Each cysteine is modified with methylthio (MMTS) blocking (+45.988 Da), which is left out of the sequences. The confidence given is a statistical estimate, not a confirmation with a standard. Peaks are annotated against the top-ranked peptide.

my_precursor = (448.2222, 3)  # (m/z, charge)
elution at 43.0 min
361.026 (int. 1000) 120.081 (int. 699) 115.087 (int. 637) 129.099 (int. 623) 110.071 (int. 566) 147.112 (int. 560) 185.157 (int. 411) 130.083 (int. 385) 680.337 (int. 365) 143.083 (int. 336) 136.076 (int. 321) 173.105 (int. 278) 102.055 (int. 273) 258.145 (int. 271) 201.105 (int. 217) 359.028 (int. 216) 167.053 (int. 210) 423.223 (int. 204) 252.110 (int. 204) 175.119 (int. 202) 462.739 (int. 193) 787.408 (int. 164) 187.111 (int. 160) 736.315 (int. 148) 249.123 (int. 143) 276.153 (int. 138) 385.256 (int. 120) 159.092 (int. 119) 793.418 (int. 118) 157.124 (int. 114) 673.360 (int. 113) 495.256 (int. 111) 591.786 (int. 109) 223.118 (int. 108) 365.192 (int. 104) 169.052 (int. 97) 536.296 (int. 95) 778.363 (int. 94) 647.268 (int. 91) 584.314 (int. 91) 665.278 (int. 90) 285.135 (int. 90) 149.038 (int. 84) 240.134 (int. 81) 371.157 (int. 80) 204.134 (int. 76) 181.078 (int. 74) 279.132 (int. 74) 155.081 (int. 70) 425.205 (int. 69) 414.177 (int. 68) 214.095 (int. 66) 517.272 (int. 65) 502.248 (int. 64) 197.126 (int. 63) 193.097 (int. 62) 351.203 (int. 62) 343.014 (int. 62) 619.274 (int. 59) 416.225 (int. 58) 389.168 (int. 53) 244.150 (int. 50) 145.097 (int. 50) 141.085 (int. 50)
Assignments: y(1) +K at 147.112 | y(2) +E at 276.153 | y(3) +F at 423.223 | y(5) +HI at 673.360 | y(6) +N at 787.408 | y(7)^2+ +H at 462.739 | b(2) +AA at 143.083 | y(2)-18 at 258.145 | y(9)-18^2+ at 591.786 | a(2) at 115.087 | internal NHI at 365.192 | internal HNH at 389.168 | internal EFH at 414.177 | internal HNHI at 502.248 | E immonium at 102.055 | H immonium at 110.071 | F immonium at 120.081
Peptide: AAEFHNHIFEK
Estimated probability: 0.99
Alternatives: none found
Mods: none | Elemental formula: C62H87N17O17 | Error: -1.3 ppm | Matched intensity: 38% | Precursor neutral mass: 1341.645 Da | Order not fixed by the main ion series: E3-F4, H7-I8
Probably mixed in: VLGQGSFGK (2+, m/z 446.75): y(2) at 204.134 | y(3) at 351.203 | y(5) at 495.256 | y(7) at 680.337 | y(8) at 793.418

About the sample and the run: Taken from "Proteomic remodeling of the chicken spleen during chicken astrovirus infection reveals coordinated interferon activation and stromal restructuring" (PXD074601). In terms of species, the sample is from Gallus gallus. Sample details: strain: specific-pathogen-free White Leghorn; material: spleen; time: 4 days post-infection. Digestion: trypsin. The experiment used Q Exactive as its mass spectrometer.